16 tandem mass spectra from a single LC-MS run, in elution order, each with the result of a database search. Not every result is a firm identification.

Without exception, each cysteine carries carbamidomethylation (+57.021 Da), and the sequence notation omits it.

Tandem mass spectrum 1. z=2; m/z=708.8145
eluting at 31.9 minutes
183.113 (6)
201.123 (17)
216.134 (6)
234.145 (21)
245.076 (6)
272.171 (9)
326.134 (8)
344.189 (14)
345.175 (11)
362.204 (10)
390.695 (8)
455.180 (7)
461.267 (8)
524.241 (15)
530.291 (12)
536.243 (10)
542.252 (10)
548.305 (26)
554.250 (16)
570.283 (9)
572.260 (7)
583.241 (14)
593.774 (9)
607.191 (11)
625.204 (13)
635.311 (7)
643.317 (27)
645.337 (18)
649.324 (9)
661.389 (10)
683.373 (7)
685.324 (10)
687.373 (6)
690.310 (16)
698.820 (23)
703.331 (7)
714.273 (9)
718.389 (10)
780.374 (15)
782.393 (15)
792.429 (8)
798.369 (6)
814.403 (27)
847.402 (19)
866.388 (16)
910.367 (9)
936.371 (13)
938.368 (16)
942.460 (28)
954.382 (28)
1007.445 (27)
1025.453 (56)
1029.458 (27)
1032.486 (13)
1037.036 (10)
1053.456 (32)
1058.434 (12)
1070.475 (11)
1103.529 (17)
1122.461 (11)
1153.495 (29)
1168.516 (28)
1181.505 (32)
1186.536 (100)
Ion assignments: {"y2 +SK": 234.145, "y3 +Q": 362.204, "y5 +SV": 548.305, "y6 +L": 661.389, "y7 +M": 792.429, "b5": 625.204, "y2-H2O": 216.134, "y3-NH3": 345.175, "y5-H2O": 530.291, "b5-H2O": 607.191, "a2": 201.123}
First choice: EVDEQMLSVQSK with an aluminium ion in place of three protons (+23.958 Da) (unlocalised) (90%)
Observed mass: 1415.614 Da

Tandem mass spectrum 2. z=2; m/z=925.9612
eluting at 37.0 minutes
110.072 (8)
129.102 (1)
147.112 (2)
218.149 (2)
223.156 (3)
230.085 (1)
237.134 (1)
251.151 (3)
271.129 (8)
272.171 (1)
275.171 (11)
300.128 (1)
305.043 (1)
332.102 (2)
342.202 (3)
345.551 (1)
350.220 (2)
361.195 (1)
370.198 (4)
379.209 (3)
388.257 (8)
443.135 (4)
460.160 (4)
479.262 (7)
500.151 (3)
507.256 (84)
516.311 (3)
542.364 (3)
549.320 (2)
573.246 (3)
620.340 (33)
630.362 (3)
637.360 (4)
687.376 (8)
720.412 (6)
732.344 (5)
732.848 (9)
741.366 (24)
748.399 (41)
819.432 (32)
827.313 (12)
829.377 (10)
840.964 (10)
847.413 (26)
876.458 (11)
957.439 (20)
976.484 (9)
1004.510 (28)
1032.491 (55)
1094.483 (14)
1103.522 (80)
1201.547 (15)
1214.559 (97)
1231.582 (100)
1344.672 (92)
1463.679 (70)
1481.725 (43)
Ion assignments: {"y1 +K": 147.112, "y2 +A": 218.149, "y3 +G": 275.171, "y4 +I": 388.257, "y5 +Q": 516.311, "y6 +N": 630.362, "y7 +G": 687.376, "y8 +C": 847.413, "y10 +GQ": 1032.491, "y11 +A": 1103.522, "y12 +Q": 1231.582, "y13 +L": 1344.672, "y14 +H": 1481.725, "y14++": 741.366, "b2 +(+27.99)-EI": 271.129, "b3 +V": 370.198, "b4 +H": 507.256, "b5 +L": 620.340, "b6 +Q": 748.399, "b7 +A": 819.432, "b8 +G": 876.458, "b9 +Q": 1004.510, "b13": 1463.679, "b13++": 732.344, "y1-H2O": 129.102, "y12-NH3": 1214.559, "y14-NH3++": 732.848, "a3": 342.202, "a4": 479.262, "int. HL-CO": 223.156, "int. VH": 237.134, "int. HL": 251.151, "int. GNQ": 300.128, "int. CGN": 332.102, "int. IVH": 350.220, "int. HLQ": 379.209, "int. QCGN": 460.160, "imm. H": 110.072}
First choice: (+27.99)-EIVHLQAGQCGNQIGAK (45%); alternatively (+27.99)-EIVHIQAGQCGNQIGAK (45%)
I/L variants: identical fragment masses.
Observed mass: 1849.908 Da

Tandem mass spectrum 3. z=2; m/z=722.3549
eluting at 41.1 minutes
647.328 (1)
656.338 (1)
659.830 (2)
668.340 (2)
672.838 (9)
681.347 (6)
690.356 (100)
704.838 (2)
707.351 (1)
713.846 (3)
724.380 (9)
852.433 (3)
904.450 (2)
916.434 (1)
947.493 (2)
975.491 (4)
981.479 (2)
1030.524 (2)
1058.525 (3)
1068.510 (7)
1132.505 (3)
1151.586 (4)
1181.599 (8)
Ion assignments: {"y7": 916.434, "y9 +SE": 1132.505, "b5": 656.338, "b7 +FT": 904.450, "b8 +A": 975.491, "y6-CH4SO": 724.380, "y7-CH4SO": 852.433, "y8-CH4SO": 981.479, "y9-CH4SO": 1068.510, "y10-CH4SO": 1181.599, "b9-CH4SO": 1058.525, "a8": 947.493, "parent-CH4SO++": 690.356, "parent-NH3++": 713.846}
First choice: (+42.01)-RISEQFTAM(+15.99)FR (35%); alternatively something unlisted (65%)
Observed mass: 1442.695 Da

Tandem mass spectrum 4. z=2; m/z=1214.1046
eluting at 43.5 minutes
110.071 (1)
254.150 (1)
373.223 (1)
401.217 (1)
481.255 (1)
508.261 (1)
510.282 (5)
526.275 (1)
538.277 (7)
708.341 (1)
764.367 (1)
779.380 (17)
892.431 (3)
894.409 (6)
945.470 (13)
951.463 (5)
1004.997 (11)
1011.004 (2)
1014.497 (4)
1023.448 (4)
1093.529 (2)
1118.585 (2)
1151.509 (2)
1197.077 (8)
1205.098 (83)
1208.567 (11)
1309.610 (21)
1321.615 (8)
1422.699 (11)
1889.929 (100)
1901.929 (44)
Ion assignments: {"y6": 708.341, "y7 +A": 779.380, "y8 +D": 894.409, "y9 +E": 1023.448, "y11 +GK": 1208.567, "y12 +T": 1309.610, "y13 +I": 1422.699, "y17": 1889.929, "y17++": 945.470, "b17": 1901.929, "y18-H2O++": 1004.997, "imm. H": 110.071}
First choice: HLFHPEQLITGKEDAANNYAR with an M+3 precursor (90%)
Calculated monoisotopic mass: 2423.1982 Da | Matched intensity: 63% | Observed mass: 2426.195 Da (M+3 peak) | Order not fixed by the main ion series: H1-H4, P5-L8, G11-K12, A16-N17, N18-R21

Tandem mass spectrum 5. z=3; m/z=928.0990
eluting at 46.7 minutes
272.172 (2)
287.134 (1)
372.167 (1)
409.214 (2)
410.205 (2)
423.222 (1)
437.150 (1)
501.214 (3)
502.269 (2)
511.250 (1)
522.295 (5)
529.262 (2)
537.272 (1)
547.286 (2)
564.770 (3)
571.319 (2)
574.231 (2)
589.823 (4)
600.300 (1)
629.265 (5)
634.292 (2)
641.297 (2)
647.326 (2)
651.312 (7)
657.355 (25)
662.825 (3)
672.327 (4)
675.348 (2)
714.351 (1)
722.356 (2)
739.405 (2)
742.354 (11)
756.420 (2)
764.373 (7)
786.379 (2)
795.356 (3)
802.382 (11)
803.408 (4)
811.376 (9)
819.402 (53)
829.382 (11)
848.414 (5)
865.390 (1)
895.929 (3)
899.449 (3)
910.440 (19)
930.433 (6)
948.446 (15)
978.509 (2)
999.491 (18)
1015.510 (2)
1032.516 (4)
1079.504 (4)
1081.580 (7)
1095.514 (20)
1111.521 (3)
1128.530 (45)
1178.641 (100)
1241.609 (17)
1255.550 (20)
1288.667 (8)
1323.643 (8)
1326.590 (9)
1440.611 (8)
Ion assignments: {"y3 +M(+31.99)VK": 409.214, "y4 +Q": 537.272, "y5 +N": 651.312, "y6 +A": 722.356, "y7 +P": 819.402, "y7++": 410.205, "y8 +E": 948.446, "y9 +F": 1095.514, "y10 +C": 1255.550, "y11 +A": 1326.590, "y12 +N": 1440.611, "b3 +AYH": 372.167, "b4 +E": 501.214, "b5 +Q": 629.265, "b6 +L": 742.354, "b7 +S": 829.382, "b9 +VA": 999.491, "b10 +E": 1128.530, "b10++": 564.770, "b11 +I": 1241.609, "b14++ +TNA": 764.373, "y5-NH3": 634.292, "y7-NH3": 802.382, "y8-H2O": 930.433, "b7-H2O": 811.376, "b8-H2O": 910.440, "b10-NH3": 1111.521, "b12-H2O++": 662.825, "int. TNA": 287.134, "int. CFE": 437.150, "int. PANQM(+31.99)": 574.231}
First choice: AYHEQLSVAEITNACFEPANQM(+31.99)VK (85%); alternatively something unlisted (15%)
Calculated monoisotopic mass: 2781.2738 Da | Precursor error: +0.5 ppm | Matched intensity: 59% | Observed mass: 2781.275 Da | Order not fixed by the main ion series: A1-H3, V8-A9, M22-K24

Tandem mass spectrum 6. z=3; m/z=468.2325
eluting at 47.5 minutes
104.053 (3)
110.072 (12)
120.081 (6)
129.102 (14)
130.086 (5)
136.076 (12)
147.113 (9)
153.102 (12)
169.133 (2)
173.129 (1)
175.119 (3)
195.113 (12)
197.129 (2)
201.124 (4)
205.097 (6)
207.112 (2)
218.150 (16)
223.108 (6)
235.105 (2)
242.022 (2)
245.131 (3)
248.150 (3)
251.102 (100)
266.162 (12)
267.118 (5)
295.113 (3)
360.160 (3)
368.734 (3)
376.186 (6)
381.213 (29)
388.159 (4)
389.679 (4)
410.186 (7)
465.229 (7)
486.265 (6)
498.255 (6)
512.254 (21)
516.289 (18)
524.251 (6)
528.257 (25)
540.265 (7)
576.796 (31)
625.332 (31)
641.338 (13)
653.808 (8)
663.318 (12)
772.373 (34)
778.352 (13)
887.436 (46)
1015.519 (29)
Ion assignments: {"y1 +K": 147.113, "y2 +A": 218.150, "y3 +Y": 381.213, "y4 +M": 512.254, "y5 +L": 625.332, "y7 +FD": 887.436, "y8 +K": 1015.519, "y9++ +H": 576.796, "b2 +LD(+21.98)": 251.102, "b3 +H": 388.159, "b5 +KF": 663.318, "b6 +D": 778.352, "b6++": 389.679, "y1-H2O": 129.102, "y1-NH3": 130.086, "y2-NH3": 201.124, "a2": 223.108, "a3": 360.160, "int. YA-CO": 207.112, "int. YA": 235.105, "int. LM": 245.131, "int. HK": 266.162, "int. MY-CO": 267.118, "int. MY": 295.113, "int. FDL": 376.186, "int. HKFD": 528.257, "imm. M": 104.053, "imm. H": 110.072, "imm. F": 120.081, "imm. Y": 136.076}
First choice: LDHKFDLMYAK plus a sodium ion in place of a proton (+21.982 Da), site not determined (90%)
Observed mass: 1401.676 Da

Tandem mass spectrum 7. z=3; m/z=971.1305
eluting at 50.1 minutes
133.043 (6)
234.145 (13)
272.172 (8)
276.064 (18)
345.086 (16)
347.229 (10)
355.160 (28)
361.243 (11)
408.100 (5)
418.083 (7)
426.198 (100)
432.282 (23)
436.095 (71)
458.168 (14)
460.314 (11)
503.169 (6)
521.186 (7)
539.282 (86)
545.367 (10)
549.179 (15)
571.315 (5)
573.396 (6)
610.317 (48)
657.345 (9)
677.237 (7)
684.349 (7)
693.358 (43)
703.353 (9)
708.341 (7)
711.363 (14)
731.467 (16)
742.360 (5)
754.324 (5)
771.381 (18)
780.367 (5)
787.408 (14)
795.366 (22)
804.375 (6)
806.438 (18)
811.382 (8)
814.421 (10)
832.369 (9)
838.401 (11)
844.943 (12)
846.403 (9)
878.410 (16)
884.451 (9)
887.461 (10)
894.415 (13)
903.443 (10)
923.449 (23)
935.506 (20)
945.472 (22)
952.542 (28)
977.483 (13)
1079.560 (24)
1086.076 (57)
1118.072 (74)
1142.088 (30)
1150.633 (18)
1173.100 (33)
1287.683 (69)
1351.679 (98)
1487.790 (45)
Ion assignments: {"y2 +SK": 234.145, "y3 +I": 347.229, "y4 +L": 460.314, "y5 +L": 573.396, "y7 +GT": 731.467, "y15": 1351.679, "y18++ +HSL": 844.943, "y23++": 1118.072, "b2 +CD": 276.064, "b3 +C": 436.095, "b4 +L": 549.179, "b5 +Q": 677.237, "y13-H2O++": 610.317, "y15-CH4SO": 1287.683, "y23-CH4SO++": 1086.076, "y24-H2O++": 1173.100, "b3-H2O": 418.083, "a1": 133.043, "a3": 408.100, "a4": 521.186}
First choice: CDCLQGFQLTHSLGGGTGSGM(+15.99)GTLLISK (90%)
Calculated monoisotopic mass: 2910.3674 Da | Precursor error: +0.8 ppm | Matched intensity: 42% | Observed mass: 2910.370 Da | Order not fixed by the main ion series: C1-D2, G6-T10, H11-L13, G14-M21, G22-T23, S27-K28

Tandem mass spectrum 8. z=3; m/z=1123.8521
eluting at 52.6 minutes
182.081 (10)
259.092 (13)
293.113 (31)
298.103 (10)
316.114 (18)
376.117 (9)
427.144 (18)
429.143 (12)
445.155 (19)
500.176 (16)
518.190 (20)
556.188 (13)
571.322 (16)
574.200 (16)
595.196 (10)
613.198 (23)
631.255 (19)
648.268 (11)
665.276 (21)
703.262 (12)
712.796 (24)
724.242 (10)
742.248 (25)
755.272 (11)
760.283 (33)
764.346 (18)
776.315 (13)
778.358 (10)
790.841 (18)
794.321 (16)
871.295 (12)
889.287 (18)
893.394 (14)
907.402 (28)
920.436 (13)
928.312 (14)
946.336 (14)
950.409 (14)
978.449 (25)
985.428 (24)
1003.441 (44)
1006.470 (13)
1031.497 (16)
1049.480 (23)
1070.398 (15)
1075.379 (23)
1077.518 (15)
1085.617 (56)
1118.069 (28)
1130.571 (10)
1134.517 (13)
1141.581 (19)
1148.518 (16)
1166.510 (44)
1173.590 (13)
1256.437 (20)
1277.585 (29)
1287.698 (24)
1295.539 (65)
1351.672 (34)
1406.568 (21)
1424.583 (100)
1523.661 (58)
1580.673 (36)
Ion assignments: no assignments
First choice: unassigned
Observed mass: 3368.534 Da

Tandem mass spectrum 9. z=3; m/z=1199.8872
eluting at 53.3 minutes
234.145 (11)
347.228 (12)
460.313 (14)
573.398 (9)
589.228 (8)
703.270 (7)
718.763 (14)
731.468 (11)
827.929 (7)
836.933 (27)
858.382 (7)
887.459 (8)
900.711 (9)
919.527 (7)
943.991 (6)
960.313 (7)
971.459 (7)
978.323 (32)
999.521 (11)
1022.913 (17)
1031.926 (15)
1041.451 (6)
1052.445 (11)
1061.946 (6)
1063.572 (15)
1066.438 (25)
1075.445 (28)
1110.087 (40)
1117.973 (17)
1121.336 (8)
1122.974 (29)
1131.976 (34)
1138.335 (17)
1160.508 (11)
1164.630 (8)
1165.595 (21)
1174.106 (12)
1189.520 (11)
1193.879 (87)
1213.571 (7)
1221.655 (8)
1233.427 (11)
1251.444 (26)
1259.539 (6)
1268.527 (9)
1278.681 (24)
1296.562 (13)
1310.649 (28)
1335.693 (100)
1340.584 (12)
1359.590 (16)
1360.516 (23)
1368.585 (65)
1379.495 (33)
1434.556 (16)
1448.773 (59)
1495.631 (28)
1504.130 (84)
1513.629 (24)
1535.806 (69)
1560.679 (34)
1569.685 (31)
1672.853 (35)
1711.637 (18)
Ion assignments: {"y2 +SK": 234.145, "y3 +I": 347.228, "y4 +L": 460.313, "y5 +L": 573.398, "y7 +GT": 731.468, "y9 +GM": 919.527, "y11 +GS": 1063.572, "y12 +T": 1164.630, "y13 +G": 1221.655, "y14 +G": 1278.681, "y15 +G": 1335.693, "y16 +L": 1448.773, "y17 +S": 1535.806, "y18 +H": 1672.853, "y18++": 836.933, "y19++ +T": 887.459, "y20++ +L": 943.991, "y23++ +GFQ": 1110.087, "y24++ +Q": 1174.106, "y26++ +CL": 1310.649, "b4": 589.228, "b5 +N": 703.270, "b7 +CD": 978.323, "b9 +CL": 1251.444, "b10 +Q": 1379.495, "b11++ +G": 718.763, "b13 +FQ": 1711.637, "b16++ +LTH": 1031.926, "b17++ +S": 1075.445, "b18++ +L": 1131.976, "b19++ +G": 1160.508, "b23++": 1296.562, "b25++ +SG": 1368.585, "b29++": 1569.685, "y18-H2O++": 827.929, "y21-NH3++": 999.521, "y24-NH3++": 1165.595, "b7-H2O": 960.313, "b8-NH3": 1121.336, "b9-H2O": 1233.427, "b16-H2O++": 1022.913, "b17-H2O++": 1066.438, "b18-H2O++": 1122.974, "b22-NH3++": 1259.539, "b25-H2O++": 1359.590, "b28-H2O++": 1504.130, "b29-H2O++": 1560.679, "parent-H2O+++": 1193.879}
First choice: (+42.01)-KECENCDCLQGFQLTHSLGGGTGSGMGTLLISK (85%); alternatively something unlisted (15%)
Calculated monoisotopic mass: 3596.6368 Da | Precursor error: +0.8 ppm | Matched intensity: 85% | Observed mass: 3596.640 Da | Order not fixed by the main ion series: K1-E4, C6-D7, C8-L9, F12-Q13, G27-T28, S32-K33

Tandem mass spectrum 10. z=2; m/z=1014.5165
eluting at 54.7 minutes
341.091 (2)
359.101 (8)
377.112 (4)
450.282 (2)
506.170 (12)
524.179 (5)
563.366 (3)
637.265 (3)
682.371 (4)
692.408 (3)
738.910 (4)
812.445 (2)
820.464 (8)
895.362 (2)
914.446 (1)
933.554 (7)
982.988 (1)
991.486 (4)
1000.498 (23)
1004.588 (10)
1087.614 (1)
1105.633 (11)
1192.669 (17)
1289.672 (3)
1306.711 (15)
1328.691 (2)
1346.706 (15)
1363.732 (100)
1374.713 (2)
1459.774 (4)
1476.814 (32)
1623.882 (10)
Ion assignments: {"y3 +FKR": 450.282, "y4 +L": 563.366, "y5 +E": 692.408, "y6 +Q": 820.464, "y7 +I": 933.554, "y8 +A": 1004.588, "y9 +T": 1105.633, "y10 +S": 1192.669, "y11 +N": 1306.711, "y12 +G": 1363.732, "y12++": 682.371, "y13 +I": 1476.814, "y13++": 738.910, "y14 +F": 1623.882, "y14++": 812.445, "y11-NH3": 1289.672, "y12-NH3": 1346.706}
First choice: M(+15.99)S(-18.01)STFIGNSTAIQELFKR (30%); alternatively M(+15.99)SS(-18.01)TFIGNSTAIQELFKR (30%); alternatively M(+15.99)SST(-18.01)FIGNSTAIQELFKR (25%)
Too few site-determining ions to place the modification firmly.
Observed mass: 2027.018 Da

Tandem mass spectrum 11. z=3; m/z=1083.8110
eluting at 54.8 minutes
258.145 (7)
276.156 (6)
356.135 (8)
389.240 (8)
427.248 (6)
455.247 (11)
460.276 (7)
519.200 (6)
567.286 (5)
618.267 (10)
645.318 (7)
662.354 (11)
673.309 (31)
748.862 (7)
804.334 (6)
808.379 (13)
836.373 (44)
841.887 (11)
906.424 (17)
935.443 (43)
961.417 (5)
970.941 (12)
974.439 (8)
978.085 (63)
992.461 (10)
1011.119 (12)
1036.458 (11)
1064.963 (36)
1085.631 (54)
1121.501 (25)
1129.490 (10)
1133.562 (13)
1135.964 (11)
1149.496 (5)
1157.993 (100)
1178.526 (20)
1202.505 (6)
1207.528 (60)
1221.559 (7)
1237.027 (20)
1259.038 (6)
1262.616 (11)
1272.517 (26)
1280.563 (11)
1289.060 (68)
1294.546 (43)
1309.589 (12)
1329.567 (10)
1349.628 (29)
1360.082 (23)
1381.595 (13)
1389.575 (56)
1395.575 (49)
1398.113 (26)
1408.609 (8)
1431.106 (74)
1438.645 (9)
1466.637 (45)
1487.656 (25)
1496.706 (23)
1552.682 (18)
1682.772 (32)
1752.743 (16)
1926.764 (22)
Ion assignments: {"y2 +EK": 276.156, "y3 +L": 389.240, "y4 +A": 460.276, "y6 +MA": 662.354, "y8 +ED": 906.424, "y10 +AR": 1133.562, "y10++": 567.286, "y11 +E": 1262.616, "y12 +S": 1349.628, "y13 +F": 1496.706, "y13++": 748.862, "y15 +GE": 1682.772, "y15++": 841.887, "y17++ +EE": 970.941, "y18++ +M": 1036.458, "y19++ +G": 1064.963, "y20++ +E": 1129.490, "y21++ +G": 1157.993, "y22++ +V": 1207.528, "y23++ +Y": 1289.060, "y25++ +HW(+31.99)": 1466.637, "y25+++": 978.085, "b5": 673.309, "b6 +Y": 836.373, "b7 +V": 935.443, "b8 +G": 992.461, "b9 +E": 1121.501, "b10 +G": 1178.526, "b21++": 1237.027, "b22++ +D": 1294.546, "b24++ +MA": 1395.575, "b25++ +A": 1431.106, "b26++ +L": 1487.656, "y2-H2O": 258.145, "y21-NH3++": 1149.496, "y24-NH3++": 1389.575, "a5": 645.318, "a6": 808.379, "int. HW(+31.99)": 356.135, "int. HW(+31.99)Y": 519.200, "int. VHW(+31.99)Y": 618.267}
First choice: AFVHW(+31.99)YVGEGMEEGEFSEAREDMAALEK (90%)
Calculated monoisotopic mass: 3248.4067 Da | Precursor error: +1.4 ppm | Matched intensity: 77% | Observed mass: 3248.411 Da | Order not fixed by the main ion series: A1-V3, H4-W5, G14-E15, A19-R20, M23-A24, E27-K28

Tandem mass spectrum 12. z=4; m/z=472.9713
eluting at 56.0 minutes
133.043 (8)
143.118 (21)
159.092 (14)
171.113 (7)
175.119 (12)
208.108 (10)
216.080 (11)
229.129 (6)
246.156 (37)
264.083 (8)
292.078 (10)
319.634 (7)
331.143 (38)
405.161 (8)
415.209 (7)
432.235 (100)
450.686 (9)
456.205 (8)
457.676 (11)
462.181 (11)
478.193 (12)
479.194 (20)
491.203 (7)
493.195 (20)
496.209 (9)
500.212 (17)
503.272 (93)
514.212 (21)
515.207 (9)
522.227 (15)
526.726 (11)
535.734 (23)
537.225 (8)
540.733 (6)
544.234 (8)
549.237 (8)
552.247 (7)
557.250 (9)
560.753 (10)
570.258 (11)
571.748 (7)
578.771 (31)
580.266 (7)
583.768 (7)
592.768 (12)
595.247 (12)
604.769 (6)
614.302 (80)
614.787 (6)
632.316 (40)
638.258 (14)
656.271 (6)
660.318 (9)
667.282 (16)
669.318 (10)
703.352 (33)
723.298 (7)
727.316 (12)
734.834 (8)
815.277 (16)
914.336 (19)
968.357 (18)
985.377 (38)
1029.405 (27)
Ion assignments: {"y1 +R": 175.119, "y2 +A": 246.156, "y3 +W": 432.235, "y4 +A": 503.272, "y5 +E(+23.96)": 656.271, "y6 +A": 727.316, "b2 +AV": 171.113, "b3 +C": 331.143, "b4 +M": 462.181, "y2-NH3": 229.129, "y3-NH3": 415.209, "y3-NH3++": 208.108, "y5-H2O": 638.258, "y5-H2O++": 319.634, "a2": 143.118, "int. CML": 405.161, "imm. C(cam)": 133.043, "imm. W": 159.092}
First choice: AVCMLSNTTAIAEAWAR with an aluminium ion in place of three protons (+23.958 Da) (unlocalised) (90%)
Observed mass: 1887.856 Da

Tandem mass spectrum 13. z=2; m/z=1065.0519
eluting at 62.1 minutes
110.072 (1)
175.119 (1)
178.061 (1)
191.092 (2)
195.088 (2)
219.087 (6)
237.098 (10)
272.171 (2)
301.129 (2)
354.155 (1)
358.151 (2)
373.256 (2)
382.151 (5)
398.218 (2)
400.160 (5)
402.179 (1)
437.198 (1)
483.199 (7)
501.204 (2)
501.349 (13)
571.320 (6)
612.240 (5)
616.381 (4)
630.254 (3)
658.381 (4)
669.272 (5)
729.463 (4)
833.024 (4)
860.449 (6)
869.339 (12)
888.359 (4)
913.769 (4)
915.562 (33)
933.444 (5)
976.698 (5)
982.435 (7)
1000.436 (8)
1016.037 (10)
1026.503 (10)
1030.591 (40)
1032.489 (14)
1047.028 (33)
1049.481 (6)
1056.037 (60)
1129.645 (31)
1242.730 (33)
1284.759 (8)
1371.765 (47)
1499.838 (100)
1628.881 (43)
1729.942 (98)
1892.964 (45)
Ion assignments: {"y4": 501.349, "y5 +D": 616.381, "y6 +L": 729.463, "y8 +SV": 915.562, "y9 +D": 1030.591, "y10 +V": 1129.645, "y11 +L": 1242.730, "y12 +E": 1371.765, "y14 +GA": 1499.838, "y15 +E": 1628.881, "y16 +T": 1729.942, "y17 +Y": 1892.964, "b2 +(+42.01)-GH": 237.098, "b3 +Y": 400.160, "b4 +T": 501.204, "b5 +E": 630.254, "b9": 1000.436, "b2-H2O": 219.087, "b3-H2O": 382.151, "b4-H2O": 483.199, "b5-H2O": 612.240, "b6-H2O": 669.272, "b8-H2O": 869.339, "b9-H2O": 982.435, "parent-H2O++": 1056.037, "int. HY": 301.129, "int. HYT": 402.179, "imm. H": 110.072}
First choice: (+42.01)-GHYTEGAELVDSVLDVVRK (85%); alternatively something unlisted (15%)
Calculated monoisotopic mass: 2128.0800 Da | Precursor error: +4.3 ppm | Matched intensity: 82% | Observed mass: 2128.089 Da | Order not fixed by the main ion series: G1-H2, G6-A7, S12-V13, V16-K19

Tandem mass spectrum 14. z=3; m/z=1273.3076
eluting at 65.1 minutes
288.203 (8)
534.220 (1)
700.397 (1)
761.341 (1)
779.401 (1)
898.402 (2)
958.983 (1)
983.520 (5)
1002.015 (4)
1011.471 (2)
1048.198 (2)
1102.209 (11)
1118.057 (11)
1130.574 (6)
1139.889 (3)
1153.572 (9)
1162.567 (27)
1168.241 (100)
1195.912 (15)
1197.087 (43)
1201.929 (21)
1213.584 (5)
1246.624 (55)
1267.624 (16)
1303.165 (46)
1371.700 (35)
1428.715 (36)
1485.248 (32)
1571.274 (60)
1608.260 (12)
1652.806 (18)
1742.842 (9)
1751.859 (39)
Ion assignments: {"y2 +LR": 288.203, "y9": 983.520, "y12++ +LRF": 700.397, "y20++": 1118.057, "y21++ +A": 1153.572, "y22++ +S": 1197.087, "y23++ +V": 1246.624, "y24++ +L": 1303.165, "y25++ +H": 1371.700, "y26++ +N": 1428.715, "y27++ +L": 1485.248, "y29++ +GD": 1571.274, "y30++ +Y": 1652.806, "y32++ +PT": 1751.859, "y32+++": 1168.241, "y33+++ +T": 1201.929, "b11": 1213.584, "y32-H2O++": 1742.842, "parent-NH3+++": 1267.624, "int. PTYGD": 534.220}
First choice: LTTPTYGDLNHLVSATM(+15.99)S(-18.01)GVTTCLRFPGQLNADLR (10%); alternatively LTTPTYGDLNHLVSAT(-18.01)M(+15.99)SGVTTCLRFPGQLNADLR (10%); alternatively LTTPTYGDLNHLVSATM(+15.99)SGVT(-18.01)TCLRFPGQLNADLR (10%); alternatively LTTPTYGDLNHLVSATM(+15.99)SGVTT(-18.01)CLRFPGQLNADLR (10%); alternatively something unlisted (60%)
Too few site-determining ions to place the modification firmly.
Observed mass: 3816.901 Da

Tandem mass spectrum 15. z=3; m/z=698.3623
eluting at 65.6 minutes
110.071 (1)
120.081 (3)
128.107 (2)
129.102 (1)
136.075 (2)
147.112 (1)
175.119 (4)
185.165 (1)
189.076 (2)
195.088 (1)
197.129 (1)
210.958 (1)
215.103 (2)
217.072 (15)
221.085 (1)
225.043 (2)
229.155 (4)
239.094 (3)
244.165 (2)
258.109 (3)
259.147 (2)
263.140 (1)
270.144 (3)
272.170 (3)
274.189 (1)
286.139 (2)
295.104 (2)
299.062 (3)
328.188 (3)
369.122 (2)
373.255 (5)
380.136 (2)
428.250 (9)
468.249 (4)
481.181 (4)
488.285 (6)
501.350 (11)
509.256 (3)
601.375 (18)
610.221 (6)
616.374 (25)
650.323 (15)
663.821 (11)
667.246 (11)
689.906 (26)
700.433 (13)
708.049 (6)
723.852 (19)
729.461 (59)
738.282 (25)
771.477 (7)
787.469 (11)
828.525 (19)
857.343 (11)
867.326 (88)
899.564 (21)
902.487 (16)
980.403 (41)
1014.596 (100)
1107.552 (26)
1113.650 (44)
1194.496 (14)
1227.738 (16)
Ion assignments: no assignments
First choice: unidentified
Observed mass: 2092.065 Da

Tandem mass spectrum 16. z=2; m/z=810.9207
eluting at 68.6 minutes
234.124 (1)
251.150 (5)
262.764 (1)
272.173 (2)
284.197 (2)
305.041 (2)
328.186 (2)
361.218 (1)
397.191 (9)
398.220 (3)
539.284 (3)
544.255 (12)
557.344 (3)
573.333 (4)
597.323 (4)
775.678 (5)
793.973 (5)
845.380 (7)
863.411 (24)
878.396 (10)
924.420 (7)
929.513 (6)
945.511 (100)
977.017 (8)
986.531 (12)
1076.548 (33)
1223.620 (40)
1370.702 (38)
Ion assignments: no assignments
First choice: unassigned
Observed mass: 1619.827 Da

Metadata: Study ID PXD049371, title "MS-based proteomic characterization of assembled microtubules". The sample derives from Bos taurus. The sample: material: purified brain tubulin; treatment: none (purified tubulin). The proteins were cleaved with trypsin. The peptides were measured on Q Exactive HF.